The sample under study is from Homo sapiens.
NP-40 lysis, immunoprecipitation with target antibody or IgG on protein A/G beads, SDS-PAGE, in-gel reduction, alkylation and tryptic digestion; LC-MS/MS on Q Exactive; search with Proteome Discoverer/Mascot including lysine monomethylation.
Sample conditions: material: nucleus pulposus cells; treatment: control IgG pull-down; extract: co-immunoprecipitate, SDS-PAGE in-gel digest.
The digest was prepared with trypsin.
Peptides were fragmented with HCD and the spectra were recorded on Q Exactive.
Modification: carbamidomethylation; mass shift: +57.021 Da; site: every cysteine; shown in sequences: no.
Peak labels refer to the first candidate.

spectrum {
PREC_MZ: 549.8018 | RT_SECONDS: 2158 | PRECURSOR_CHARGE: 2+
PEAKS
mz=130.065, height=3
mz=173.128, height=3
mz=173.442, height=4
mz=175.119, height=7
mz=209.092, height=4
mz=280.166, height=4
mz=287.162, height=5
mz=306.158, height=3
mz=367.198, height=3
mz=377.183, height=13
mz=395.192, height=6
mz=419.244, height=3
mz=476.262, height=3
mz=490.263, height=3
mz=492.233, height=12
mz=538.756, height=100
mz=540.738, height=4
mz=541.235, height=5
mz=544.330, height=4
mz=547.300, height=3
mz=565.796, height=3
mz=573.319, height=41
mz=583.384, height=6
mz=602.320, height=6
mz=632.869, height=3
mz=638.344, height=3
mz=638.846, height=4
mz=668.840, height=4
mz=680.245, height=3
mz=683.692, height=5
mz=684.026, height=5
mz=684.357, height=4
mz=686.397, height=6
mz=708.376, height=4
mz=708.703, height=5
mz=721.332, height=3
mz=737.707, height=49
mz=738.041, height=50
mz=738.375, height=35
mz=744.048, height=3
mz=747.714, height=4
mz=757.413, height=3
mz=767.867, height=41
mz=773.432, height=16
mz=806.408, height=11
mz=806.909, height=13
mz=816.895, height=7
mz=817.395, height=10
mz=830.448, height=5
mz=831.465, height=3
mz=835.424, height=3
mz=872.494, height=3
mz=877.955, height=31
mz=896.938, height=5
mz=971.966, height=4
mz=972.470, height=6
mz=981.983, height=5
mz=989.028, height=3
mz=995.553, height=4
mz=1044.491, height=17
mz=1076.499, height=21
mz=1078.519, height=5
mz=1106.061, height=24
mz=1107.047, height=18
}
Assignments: [(175.119, "y1"), (209.092, "b2-H2O"), (287.162, "y5++"), (306.158, "y2"), (395.192, "b4-H2O"), (419.244, "y3"), (476.262, "y4"), (573.319, "y5"), (686.397, "y6"), (773.432, "y7"), (872.494, "y8")]
Matches:
#1 EPVSLPGIMR 90%
Mass error: -1.2 ppm
Explained intensity: 14%
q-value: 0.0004
Protein: LIM domain only protein 7 (LMO7, Q8WWI1)
Residues: 1497-1506
Observed mass: 1097.589 Da